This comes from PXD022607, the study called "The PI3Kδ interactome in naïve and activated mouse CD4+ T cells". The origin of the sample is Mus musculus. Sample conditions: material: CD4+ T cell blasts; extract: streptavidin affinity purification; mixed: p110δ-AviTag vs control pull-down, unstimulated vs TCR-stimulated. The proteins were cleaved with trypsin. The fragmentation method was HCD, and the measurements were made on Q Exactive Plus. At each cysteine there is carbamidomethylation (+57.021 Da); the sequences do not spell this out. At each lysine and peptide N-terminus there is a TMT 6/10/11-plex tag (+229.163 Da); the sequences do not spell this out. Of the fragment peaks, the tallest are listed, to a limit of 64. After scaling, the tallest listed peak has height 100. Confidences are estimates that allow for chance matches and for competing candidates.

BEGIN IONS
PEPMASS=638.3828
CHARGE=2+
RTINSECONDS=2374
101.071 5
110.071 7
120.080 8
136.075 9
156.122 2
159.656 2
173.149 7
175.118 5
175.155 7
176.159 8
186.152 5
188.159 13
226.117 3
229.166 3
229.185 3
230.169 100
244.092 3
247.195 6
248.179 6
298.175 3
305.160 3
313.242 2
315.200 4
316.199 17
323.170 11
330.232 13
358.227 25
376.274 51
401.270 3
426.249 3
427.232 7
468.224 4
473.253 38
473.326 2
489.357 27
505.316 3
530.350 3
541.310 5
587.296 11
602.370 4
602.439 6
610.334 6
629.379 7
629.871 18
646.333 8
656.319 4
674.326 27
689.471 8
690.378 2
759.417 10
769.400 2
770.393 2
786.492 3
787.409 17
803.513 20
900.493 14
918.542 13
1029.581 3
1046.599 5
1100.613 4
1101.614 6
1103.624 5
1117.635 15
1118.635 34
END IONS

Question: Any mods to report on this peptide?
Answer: No, there is none to report.

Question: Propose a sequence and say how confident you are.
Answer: QDNSILK
Probability: 99%

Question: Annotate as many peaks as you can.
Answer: cleaved tag 230.169 | y1+ 376.274 | b2+ 473.253 | y2+ 489.357 | b4+ 674.326 | b1+ 358.227 | y5+ 803.513 | precursor-NH3++ 629.871 | b5+ 787.409 | b6+ 900.493 | a1+ 330.232 | y6+ 918.542 | b3+ 587.296 | a5+ 759.417 | y4+ 689.471 | a4+ 646.333 | precursor-H2O++ 629.379 | y3+ 602.439 | imm Q 101.071 | b4-H2O+ 656.319 | y5-NH3+ 786.492 | b5-H2O+ 769.400